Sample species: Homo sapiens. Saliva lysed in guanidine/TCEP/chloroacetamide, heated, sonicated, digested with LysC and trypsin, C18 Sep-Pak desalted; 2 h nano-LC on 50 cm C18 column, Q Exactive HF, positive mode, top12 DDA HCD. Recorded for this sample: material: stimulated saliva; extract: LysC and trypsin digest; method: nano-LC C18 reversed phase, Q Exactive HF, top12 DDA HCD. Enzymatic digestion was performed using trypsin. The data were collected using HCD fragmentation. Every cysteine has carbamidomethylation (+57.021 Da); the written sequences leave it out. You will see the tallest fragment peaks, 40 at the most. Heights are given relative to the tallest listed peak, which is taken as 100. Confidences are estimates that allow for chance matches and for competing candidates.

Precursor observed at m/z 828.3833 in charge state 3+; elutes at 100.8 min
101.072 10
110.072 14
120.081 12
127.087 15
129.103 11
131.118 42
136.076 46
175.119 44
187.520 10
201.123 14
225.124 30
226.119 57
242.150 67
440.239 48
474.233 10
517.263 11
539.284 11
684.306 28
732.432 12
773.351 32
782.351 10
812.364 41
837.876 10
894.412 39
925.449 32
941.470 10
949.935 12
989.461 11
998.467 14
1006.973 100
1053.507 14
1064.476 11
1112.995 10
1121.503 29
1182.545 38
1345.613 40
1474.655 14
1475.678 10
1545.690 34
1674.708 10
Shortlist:
1) LQNDPQLEAEYQ(deam)QLQEDHQR | 90%
Mods: deamidation on Q12; Share of listed intensity explained: 80%; Backbone bonds with an ion: 15 of 19; Source protein: Periplakin (PPL, O60437); Order not shown by the fragments: L1-Q2, P5-Q6, E16-D17, H18-Q19
What each peak is: 1006.973 (y16++) | 242.150 (b2) | 226.119 (internal-PQ) | 440.239 (y3) | 136.076 (Y immonium) | 175.119 (y1) | 812.364 (y6) | 1345.613 (y10) | 894.412 (y14++) | 1182.545 (y9) | 1545.690 (y12) | 773.351 (y12++) | 925.449 (y7) | 225.124 (b2-NH3) | 1121.503 (y18++) | 684.306 (y5) | 1053.507 (y8) | 110.072 (H immonium) | 1474.655 (y11) | 949.935 (y15-NH3++) | 539.284 (internal-PQLEA) | 1064.476 (y17++) | 101.072 (Q immonium) | 1112.995 (y18-NH3++) | 837.876 (y13++)